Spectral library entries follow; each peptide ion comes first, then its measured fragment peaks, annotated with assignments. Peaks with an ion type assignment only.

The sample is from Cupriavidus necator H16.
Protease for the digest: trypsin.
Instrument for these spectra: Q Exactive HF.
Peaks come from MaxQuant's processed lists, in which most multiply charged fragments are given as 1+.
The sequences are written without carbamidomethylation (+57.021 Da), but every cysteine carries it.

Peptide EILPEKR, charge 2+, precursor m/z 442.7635
-----
102.055 / 15 "a1"
175.119 / 35 "y1"
215.140 / 70 "a2"
243.135 / 55 "b2"
303.214 / 42 "y2"
529.311 / 100 "y4"
642.395 / 18 "y5"
-----
Conf.: 90%

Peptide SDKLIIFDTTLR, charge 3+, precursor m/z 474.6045
-----
120.081 / 100 "imm(F)"
158.092 / 5 "y1-17"
175.119 / 15 "y1"
288.200 / 4 "y2"
426.235 / 10 "b4-18"
444.242 / 6 "b4"
490.297 / 13 "y4"
557.327 / 13 "b5"
605.328 / 8 "y5"
752.394 / 9 "y6"
-----
Conf.: 99%

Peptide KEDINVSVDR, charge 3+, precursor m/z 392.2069
-----
102.055 / 6 "imm(E)"
112.087 / 5 "imm(R-17)"
158.092 / 16 "y1-17"
159.113 / 30 "internal VS-28"
169.097 / 15 "internal VS-18"
175.119 / 100 "y1"
187.108 / 11 "internal VS"
215.103 / 4 "internal VD"
240.135 / 8 "b2-18"
245.079 / 5 "internal ED"
258.148 / 7 "b2"
273.119 / 29 "y2-17"
290.146 / 32 "y2"
355.160 / 9 "b3-18"
372.185 / 4 "y3-17"
373.170 / 19 "b3"
389.214 / 62 "y3"
458.259 / 5 "a4"
476.247 / 94 "y4"
486.258 / 20 "b4"
575.316 / 10 "y5"
583.273 / 15 "b5-17"
600.299 / 9 "b5"
-----
Conf.: 99%